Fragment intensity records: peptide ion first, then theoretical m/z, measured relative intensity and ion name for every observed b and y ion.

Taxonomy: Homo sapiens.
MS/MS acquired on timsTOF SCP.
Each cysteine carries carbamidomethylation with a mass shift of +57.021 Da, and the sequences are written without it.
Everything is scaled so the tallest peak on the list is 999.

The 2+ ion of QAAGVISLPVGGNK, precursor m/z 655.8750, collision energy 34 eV
271.140  598 b3
375.199  775 y4
427.230  673 b5
474.267  877 y5
571.320  605 y6
627.346  999 b7
684.404  652 y7
740.430  299 b8
771.436  720 y8
884.520  489 y9
983.588  292 y10
1040.610  557 y11
1050.594  435 b12
1111.647  313 y12

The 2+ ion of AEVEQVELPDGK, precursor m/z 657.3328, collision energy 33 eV
201.087  96 b2
300.155  267 b3
319.161  156 y3
416.214  932 y4
429.198  207 b4
529.298  393 y5
557.257  373 b5
656.325  185 b6
658.341  999 y6
757.409  713 y7
785.368  347 b7
885.468  39 y8
898.452  57 b8
1014.510  90 y9
1113.579  168 y10
1167.553  51 b11

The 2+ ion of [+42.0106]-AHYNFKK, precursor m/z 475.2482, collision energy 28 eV
251.114  378 b2
414.177  342 b3
422.276  456 y3
528.220  699 b4
536.319  399 y4
675.289  652 b5
699.382  999 y5
803.383  497 b6

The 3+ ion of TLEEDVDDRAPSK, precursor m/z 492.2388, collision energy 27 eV
215.139  305 b2
234.145  154 y2
331.198  246 y3
337.185  267 y6 2+
394.698  317 y7 2+
444.233  217 y8 2+
501.746  439 y9 2+
558.336  182 y5
566.267  385 y10 2+
630.789  999 y11 2+
673.363  279 y6
687.320  385 b6
687.331  340 y12 2+
788.390  265 y7
887.458  73 y8
1002.485  177 y9
1131.528  109 y10

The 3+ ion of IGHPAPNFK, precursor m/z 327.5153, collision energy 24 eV
294.181  182 y2
308.172  174 b3
405.224  201 b4
405.716  426 y7 2+
408.224  501 y3
476.262  486 b5
505.277  999 y4
576.314  458 y5
673.367  501 y6

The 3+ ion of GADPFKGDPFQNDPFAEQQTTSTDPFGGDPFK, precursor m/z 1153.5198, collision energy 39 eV
563.282  643 y5
620.304  807 y6
749.346  568 y14 2+
864.425  308 y8
979.452  308 y9
981.437  684 b18 2+
1167.532  287 y11
1190.030  999 b22 2+

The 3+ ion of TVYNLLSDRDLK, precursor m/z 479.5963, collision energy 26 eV
260.197  346 y2
375.224  424 y3
480.280  999 y8 2+
531.325  311 y4
537.301  441 y9 2+
618.833  432 y10 2+
646.352  225 y5
668.367  428 y11 2+
733.384  588 y6
846.468  368 y7
959.552  264 y8

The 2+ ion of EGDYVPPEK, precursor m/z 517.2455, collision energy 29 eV
302.098  415 b3
373.208  999 y3
465.162  619 b4
470.261  625 y4
564.230  408 b5
569.329  843 y5
732.393  503 y6
847.420  95 y7
904.441  537 y8

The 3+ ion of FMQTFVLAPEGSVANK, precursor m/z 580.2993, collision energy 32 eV
401.209  999 y8 2+
407.175  521 b3
436.727  753 y9 2+
508.222  398 b4
518.293  379 y5
575.315  383 y6
655.291  360 b5
704.357  445 y7
754.359  199 b6
801.410  483 y8
867.443  43 b7
872.447  303 y9
985.531  530 y10
1035.533  256 b9

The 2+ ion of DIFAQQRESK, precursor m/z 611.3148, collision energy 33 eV
376.187  619 b3
447.224  460 b4
519.289  460 y4
647.347  999 y5
775.406  579 y6
846.443  380 y7
988.485  216 b8
993.511  340 y8
1075.517  272 b9